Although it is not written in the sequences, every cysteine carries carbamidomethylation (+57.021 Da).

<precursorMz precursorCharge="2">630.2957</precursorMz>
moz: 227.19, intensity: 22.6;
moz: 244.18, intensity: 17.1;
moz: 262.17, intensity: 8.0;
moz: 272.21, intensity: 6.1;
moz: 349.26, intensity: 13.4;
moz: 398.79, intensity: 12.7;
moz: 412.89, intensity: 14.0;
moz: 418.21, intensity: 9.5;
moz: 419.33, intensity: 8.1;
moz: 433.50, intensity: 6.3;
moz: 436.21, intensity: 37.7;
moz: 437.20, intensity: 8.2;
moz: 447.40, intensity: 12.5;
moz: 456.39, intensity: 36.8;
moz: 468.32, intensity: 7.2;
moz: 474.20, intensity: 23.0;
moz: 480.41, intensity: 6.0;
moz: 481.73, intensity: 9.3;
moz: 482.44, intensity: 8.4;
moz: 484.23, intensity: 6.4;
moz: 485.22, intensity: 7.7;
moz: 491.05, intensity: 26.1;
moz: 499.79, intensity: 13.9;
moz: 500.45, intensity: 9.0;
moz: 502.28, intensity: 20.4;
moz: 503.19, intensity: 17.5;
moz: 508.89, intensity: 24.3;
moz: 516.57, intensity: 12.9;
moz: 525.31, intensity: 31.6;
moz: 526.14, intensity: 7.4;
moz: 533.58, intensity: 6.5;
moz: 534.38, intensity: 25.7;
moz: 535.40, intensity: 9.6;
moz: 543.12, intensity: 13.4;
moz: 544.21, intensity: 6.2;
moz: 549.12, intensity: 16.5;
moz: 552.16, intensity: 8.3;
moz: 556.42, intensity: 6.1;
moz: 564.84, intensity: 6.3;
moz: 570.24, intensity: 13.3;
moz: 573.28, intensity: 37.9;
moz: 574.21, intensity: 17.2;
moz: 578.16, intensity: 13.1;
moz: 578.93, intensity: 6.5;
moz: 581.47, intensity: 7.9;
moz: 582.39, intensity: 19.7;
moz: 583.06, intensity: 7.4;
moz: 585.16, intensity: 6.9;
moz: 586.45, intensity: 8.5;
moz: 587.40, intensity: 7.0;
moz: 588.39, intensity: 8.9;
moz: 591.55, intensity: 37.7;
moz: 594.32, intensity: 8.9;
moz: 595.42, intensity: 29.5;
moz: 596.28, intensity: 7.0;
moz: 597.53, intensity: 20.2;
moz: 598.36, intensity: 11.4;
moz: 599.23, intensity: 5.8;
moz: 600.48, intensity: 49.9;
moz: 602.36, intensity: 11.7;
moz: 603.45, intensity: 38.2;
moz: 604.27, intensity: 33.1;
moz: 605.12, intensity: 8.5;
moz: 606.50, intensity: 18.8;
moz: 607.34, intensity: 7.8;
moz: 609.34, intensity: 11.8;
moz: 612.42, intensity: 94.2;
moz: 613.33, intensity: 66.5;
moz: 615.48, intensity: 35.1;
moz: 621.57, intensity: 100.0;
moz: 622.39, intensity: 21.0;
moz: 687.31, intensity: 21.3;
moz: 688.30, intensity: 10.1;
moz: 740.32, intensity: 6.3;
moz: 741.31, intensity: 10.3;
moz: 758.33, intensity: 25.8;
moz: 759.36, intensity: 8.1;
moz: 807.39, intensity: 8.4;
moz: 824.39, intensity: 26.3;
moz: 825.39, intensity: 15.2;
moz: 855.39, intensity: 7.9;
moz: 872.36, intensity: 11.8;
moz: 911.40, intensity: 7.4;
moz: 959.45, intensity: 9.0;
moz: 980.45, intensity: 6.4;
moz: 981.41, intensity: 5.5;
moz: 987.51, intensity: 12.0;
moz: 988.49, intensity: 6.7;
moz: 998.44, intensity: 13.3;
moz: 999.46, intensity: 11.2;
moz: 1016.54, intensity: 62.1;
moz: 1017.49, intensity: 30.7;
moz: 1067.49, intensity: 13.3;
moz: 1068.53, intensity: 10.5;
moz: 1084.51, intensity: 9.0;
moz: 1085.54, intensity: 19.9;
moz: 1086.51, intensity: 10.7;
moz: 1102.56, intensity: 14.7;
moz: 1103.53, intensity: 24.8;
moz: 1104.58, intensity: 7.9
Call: SRGSNQGHSSSR (prob. 99%)
Intensity explained: 42%; Stretches of unproven order: S1-R2, Q6-G7
Assigned peaks:
mz,ion
621.57,precursor-H2O++
1016.54,y10
573.28,y5
436.21,y4
456.39,b9++
1017.49,y10 M+1
824.39,b8
758.33,y7
508.89,y10++
474.20,a5
227.19,b2-NH3
687.31,b7
502.28,b5
1085.54,b11
574.21,y5 M+1
244.18,b2
825.39,b8 M+1
349.26,y3
998.44,b10
1067.49,b11-H2O
872.36,y8
1086.51,b11 M+1
1068.53,b11-H2O M+1
741.31,y7-NH3
688.30,b7 M+1
418.21,y4-H2O
959.45,y9
807.39,b8-NH3
437.20,y4 M+1
759.36,y7 M+1
262.17,y2
855.39,y8-NH3
485.22,b5-NH3
911.40,b9
484.23,b5-H2O
980.45,b10-H2O
740.32,y7-H2O
480.41,y9++

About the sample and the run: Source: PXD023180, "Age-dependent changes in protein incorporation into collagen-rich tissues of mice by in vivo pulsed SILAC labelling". Species sampled: Mus musculus. Sample details: treatment: pulsed SILAC heavy lysine diet. The sample was digested using trypsin. Fragmentation was done with CID. The fragment scans are low resolution (about ±0.5 m/z).